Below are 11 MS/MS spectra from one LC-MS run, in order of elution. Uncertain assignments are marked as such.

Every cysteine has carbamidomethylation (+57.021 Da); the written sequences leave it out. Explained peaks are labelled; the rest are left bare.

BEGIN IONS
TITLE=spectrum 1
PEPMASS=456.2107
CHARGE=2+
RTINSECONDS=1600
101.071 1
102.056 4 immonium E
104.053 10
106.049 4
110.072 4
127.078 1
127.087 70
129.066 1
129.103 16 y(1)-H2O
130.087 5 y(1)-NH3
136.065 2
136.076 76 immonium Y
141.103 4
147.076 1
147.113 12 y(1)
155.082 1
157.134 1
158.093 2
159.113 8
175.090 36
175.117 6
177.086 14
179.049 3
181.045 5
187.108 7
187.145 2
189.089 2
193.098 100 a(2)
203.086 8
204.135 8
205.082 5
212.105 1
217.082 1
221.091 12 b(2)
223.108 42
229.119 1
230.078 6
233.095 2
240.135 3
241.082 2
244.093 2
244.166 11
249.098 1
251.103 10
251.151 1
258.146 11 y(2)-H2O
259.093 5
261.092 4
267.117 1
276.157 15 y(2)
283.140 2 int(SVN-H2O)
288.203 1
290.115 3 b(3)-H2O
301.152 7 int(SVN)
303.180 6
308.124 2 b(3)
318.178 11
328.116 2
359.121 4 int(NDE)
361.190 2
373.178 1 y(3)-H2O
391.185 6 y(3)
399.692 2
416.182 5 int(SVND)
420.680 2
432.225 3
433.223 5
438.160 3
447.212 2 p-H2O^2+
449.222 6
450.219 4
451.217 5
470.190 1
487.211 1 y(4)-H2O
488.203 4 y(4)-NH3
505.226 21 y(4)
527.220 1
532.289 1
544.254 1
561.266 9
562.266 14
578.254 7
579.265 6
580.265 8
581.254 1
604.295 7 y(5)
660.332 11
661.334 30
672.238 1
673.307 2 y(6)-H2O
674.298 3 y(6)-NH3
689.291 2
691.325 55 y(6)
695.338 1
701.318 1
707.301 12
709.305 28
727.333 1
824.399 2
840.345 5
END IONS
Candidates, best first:
* GYSVNDEK [good]
Precursor error: +4.0 ppm
Share of listed intensity explained: 43%

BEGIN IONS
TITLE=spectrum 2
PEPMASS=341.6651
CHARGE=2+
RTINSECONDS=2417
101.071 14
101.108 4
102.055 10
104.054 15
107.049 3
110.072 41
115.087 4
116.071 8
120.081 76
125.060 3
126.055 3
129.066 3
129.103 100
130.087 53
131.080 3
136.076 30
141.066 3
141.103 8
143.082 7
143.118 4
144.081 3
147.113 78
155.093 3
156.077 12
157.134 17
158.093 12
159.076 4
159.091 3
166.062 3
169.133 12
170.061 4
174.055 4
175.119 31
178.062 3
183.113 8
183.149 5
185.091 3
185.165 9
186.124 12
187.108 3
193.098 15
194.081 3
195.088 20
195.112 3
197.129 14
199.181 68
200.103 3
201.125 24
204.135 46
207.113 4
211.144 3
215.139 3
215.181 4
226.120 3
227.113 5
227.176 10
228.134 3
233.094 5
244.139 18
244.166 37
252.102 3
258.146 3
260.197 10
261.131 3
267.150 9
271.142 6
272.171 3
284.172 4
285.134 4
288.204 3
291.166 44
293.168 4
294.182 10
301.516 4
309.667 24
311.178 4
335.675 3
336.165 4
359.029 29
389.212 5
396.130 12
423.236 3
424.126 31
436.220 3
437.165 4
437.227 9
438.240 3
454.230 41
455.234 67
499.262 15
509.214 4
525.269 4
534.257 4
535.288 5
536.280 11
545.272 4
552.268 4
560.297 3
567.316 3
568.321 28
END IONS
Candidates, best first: none found

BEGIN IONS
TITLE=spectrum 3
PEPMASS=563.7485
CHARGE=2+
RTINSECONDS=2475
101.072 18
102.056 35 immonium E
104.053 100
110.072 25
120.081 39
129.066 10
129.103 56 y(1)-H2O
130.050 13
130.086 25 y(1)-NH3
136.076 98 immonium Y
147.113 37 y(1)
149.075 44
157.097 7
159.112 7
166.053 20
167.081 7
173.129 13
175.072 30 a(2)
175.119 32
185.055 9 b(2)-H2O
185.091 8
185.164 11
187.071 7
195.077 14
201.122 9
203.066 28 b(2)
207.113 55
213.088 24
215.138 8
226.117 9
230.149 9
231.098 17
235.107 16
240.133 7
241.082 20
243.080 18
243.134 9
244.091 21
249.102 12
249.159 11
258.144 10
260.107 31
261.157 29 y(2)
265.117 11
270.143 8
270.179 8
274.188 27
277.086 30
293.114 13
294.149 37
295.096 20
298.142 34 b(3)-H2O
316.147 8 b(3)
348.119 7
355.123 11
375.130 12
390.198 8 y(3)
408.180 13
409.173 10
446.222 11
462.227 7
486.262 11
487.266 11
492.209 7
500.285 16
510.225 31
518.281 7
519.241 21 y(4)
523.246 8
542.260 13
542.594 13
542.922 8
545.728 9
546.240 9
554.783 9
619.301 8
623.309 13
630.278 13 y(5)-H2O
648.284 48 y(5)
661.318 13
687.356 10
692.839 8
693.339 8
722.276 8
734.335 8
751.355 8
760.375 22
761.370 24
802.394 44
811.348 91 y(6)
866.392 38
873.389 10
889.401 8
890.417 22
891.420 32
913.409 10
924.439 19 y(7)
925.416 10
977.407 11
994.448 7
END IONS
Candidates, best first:
* DSLYEEENK [firm]
Precursor error: -0.1 ppm
Share of listed intensity explained: 30%

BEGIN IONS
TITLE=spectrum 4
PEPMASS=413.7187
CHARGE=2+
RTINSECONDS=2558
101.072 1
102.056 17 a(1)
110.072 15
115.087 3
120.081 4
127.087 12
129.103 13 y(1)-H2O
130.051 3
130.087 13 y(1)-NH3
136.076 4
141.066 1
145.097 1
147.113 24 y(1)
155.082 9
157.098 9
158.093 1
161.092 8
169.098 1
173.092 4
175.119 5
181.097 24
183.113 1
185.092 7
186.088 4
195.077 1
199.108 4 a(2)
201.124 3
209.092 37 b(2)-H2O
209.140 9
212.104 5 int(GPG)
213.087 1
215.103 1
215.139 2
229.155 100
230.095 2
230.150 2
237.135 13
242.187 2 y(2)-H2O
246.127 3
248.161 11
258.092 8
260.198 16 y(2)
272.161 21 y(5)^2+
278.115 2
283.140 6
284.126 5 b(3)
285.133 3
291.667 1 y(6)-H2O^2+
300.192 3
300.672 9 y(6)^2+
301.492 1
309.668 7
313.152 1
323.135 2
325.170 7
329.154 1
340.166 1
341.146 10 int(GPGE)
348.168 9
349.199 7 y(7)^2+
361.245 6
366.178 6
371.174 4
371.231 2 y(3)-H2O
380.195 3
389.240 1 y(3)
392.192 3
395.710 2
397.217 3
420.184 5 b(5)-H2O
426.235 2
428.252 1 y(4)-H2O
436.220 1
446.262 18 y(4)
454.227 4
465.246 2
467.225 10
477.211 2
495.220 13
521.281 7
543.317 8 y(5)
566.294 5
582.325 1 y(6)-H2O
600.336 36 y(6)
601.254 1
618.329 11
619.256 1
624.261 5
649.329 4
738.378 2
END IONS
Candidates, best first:
* EPGPGELK [firm]
Precursor error: -0.5 ppm
Share of listed intensity explained: 38%

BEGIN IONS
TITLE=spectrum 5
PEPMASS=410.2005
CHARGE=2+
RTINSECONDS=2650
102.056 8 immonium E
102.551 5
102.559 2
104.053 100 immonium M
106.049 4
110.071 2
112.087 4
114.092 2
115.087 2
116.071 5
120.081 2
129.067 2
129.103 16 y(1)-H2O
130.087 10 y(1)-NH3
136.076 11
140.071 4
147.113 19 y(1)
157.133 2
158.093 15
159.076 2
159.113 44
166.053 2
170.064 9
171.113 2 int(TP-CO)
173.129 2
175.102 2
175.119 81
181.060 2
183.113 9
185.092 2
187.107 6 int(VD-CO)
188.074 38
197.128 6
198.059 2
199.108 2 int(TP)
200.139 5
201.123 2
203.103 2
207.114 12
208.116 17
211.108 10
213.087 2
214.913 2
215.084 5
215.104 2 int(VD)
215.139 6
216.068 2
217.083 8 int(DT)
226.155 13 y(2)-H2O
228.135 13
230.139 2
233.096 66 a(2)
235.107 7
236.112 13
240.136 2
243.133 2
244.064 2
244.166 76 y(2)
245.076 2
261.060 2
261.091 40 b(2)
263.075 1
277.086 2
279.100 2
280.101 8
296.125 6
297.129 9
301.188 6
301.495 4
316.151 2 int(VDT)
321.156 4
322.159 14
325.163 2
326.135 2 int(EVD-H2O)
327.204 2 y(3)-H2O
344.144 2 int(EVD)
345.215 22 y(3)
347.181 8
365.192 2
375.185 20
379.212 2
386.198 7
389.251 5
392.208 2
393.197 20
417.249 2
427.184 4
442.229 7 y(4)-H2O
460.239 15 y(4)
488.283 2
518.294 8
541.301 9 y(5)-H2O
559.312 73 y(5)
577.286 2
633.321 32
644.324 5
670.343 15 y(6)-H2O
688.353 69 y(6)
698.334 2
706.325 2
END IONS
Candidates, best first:
* MEVDTPK [firm]
Precursor error: +2.5 ppm
Share of listed intensity explained: 52%

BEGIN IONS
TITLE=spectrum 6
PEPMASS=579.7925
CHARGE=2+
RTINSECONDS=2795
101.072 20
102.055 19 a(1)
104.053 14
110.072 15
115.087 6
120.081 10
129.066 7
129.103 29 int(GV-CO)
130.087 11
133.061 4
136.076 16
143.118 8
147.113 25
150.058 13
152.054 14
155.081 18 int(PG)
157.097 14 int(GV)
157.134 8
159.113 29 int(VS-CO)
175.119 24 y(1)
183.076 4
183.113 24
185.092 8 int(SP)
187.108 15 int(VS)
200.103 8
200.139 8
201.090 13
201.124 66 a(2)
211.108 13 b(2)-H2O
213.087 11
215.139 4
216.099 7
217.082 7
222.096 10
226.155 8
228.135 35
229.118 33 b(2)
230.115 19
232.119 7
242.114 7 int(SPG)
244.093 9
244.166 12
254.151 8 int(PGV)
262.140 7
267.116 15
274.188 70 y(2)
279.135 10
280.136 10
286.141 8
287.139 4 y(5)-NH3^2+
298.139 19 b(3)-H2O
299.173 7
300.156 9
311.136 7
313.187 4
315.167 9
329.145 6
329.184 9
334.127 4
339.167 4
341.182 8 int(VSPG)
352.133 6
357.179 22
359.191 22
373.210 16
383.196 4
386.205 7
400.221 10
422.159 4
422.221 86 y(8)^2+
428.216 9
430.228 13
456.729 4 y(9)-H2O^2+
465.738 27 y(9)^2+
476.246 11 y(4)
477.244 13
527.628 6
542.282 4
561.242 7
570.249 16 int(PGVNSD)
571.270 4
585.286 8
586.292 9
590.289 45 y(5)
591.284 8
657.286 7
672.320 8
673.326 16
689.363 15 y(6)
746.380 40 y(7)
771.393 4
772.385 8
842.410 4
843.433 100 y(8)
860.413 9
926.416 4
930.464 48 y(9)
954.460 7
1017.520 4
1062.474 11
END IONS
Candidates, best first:
* EVSPGVNSDVR [firm]
Precursor error: +2.4 ppm
Share of listed intensity explained: 52%

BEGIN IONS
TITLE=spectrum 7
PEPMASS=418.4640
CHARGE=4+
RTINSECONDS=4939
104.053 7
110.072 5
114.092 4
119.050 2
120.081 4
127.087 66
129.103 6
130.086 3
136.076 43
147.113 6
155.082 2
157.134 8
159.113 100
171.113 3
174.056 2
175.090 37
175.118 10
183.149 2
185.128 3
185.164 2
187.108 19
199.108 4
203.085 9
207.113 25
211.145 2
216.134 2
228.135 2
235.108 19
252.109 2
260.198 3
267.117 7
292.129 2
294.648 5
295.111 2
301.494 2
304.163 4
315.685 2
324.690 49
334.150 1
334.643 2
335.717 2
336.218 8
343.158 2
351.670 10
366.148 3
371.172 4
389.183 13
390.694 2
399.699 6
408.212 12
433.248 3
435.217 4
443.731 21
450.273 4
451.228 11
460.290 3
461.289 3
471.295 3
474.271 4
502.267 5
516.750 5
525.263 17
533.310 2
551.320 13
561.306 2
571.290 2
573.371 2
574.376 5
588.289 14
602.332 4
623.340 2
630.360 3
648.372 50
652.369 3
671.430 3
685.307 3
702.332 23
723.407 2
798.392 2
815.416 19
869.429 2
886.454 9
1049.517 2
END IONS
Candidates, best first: no peptide assigned
A peptide near this m/z would explain some peaks: AMYALNHFER (3+), giving y(1) 175.12, b(2) 203.09, y(2) 304.16, b(3) 366.15, y(3) 451.23, y(4) 588.29, y(5) 702.33, y(6) 815.42, y(7) 886.45, y(8) 1049.52

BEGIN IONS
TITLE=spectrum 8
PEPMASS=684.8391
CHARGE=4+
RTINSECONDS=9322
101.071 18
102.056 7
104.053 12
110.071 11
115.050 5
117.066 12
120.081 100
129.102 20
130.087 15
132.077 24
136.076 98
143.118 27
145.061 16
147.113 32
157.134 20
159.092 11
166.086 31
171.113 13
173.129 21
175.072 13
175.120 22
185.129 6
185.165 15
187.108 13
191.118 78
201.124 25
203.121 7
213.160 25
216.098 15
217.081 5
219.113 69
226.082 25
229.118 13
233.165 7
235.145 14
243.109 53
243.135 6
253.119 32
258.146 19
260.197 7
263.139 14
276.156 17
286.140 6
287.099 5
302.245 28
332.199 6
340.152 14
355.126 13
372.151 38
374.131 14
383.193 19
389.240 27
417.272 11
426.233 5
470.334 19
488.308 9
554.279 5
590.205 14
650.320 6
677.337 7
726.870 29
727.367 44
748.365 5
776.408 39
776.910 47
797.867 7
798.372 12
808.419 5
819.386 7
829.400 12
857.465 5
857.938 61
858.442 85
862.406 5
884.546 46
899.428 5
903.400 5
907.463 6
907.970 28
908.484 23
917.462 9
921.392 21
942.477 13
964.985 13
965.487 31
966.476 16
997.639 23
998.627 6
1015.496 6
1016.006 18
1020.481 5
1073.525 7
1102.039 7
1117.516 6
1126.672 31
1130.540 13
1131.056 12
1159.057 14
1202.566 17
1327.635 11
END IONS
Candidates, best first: none found

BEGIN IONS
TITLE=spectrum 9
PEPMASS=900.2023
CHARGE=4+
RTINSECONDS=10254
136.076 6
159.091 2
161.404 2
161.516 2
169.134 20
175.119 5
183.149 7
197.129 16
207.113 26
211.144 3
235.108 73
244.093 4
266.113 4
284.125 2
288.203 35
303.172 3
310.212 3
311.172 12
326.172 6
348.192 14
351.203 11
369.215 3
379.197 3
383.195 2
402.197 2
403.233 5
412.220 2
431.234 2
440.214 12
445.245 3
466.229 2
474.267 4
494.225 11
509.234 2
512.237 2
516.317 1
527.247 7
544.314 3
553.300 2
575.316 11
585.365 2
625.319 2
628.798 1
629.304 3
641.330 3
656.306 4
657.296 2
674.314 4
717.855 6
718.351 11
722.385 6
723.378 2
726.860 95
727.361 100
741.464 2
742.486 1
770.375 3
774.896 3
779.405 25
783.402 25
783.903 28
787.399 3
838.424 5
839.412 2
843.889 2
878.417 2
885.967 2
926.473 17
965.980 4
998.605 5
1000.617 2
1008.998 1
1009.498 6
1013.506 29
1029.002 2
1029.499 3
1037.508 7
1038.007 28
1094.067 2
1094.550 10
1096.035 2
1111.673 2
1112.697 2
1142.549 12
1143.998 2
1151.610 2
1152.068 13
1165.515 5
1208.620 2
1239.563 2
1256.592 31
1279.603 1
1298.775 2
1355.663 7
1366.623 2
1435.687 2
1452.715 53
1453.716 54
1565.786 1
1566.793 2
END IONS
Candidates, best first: none found

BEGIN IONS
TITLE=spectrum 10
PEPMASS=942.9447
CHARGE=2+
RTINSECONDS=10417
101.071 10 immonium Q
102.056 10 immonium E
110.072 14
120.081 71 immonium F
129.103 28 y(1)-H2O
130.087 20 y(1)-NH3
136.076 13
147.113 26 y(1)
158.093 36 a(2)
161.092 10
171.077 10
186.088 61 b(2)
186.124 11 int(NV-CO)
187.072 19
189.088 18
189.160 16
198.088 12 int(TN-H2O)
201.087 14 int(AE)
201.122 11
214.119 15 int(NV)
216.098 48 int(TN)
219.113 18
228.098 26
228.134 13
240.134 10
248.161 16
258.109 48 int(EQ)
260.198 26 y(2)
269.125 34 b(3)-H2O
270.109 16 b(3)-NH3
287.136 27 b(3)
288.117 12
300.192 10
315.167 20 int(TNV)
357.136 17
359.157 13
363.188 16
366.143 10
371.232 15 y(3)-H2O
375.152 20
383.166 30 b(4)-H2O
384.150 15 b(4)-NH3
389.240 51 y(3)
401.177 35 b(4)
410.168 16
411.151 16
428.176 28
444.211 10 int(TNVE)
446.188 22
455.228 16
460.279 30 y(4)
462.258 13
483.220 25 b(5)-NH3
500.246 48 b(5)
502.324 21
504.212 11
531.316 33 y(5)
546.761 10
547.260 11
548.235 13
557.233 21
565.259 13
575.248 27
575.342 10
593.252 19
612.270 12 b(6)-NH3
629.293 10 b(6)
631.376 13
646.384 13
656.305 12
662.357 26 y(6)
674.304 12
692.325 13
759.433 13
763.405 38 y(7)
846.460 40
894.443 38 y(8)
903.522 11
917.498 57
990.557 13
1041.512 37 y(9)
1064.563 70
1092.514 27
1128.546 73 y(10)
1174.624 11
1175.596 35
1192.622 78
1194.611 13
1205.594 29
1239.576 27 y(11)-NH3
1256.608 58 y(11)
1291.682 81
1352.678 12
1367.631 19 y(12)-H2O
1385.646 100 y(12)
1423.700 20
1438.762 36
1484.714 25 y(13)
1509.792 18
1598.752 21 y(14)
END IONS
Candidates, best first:
* NATNVEQSFMTMAAEIK [firm]
Precursor error: -0.5 ppm
Share of listed intensity explained: 52%

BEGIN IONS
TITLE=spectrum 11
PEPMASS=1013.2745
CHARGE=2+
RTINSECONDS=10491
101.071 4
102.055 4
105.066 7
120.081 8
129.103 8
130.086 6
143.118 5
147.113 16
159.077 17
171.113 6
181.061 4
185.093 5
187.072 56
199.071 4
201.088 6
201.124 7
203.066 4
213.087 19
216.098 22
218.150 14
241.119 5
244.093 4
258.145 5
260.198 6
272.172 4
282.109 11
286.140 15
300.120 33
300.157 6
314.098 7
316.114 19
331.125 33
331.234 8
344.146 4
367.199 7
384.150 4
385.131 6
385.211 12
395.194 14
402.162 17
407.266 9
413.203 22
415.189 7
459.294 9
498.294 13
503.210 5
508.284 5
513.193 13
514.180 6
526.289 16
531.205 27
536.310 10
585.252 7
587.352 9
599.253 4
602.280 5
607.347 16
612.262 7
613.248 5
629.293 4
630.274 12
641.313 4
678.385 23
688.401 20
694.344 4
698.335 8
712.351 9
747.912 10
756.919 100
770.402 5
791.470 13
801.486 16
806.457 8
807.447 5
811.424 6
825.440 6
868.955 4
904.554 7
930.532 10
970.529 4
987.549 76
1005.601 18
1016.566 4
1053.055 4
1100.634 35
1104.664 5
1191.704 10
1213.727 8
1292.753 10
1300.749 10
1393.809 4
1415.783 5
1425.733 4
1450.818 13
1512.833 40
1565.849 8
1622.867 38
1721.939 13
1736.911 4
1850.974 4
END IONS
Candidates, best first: none found

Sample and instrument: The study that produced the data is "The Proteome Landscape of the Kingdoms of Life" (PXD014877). The sample: organism: Gallus gallus; fraction: high-pH fraction 7. Enzyme: trypsin. Instrument: Q Exactive (fragmentation by HCD).